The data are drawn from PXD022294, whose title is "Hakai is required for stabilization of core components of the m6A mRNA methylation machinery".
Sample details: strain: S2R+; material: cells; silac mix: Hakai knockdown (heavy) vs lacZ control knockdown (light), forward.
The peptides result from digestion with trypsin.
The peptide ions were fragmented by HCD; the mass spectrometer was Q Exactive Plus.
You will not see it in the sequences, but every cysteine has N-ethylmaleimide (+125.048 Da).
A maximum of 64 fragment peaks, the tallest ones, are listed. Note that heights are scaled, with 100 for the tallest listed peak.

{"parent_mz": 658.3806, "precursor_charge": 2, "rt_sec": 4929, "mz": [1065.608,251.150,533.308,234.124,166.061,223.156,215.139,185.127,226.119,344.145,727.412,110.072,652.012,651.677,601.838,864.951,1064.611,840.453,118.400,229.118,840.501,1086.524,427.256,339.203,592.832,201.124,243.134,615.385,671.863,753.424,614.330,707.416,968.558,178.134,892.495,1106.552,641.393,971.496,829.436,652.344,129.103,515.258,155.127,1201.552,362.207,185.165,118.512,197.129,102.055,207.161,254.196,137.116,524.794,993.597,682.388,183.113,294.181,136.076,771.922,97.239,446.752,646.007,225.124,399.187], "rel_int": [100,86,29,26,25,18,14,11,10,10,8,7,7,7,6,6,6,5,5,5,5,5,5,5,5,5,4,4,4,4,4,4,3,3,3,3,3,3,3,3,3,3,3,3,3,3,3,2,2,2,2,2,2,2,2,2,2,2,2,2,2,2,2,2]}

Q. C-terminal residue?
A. That is arginine (R).

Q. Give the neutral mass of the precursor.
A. M = (m/z − 1.00728) × 2 = 1314.747 Da.

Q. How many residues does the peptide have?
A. Residues: 11.

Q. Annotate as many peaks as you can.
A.
y1+ +R(+10) 185.127
y4+ +SGW 515.258
y5+ +V 614.330
y6+ +I 727.412
y7+ +I 840.501
y8+ +Q 968.558
y9+ +P 1065.608
y9++ 533.308
y10++ +H 601.838
b2+ +LH 251.150
y9-NH3++ 524.794
y10-H2O++ 592.832
a2+ 223.156
internal PQ 226.119
internal PQI 339.203
Imm-H 110.072

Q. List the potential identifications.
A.
1. LHPQIIVSGWR(+10) (high, 99%)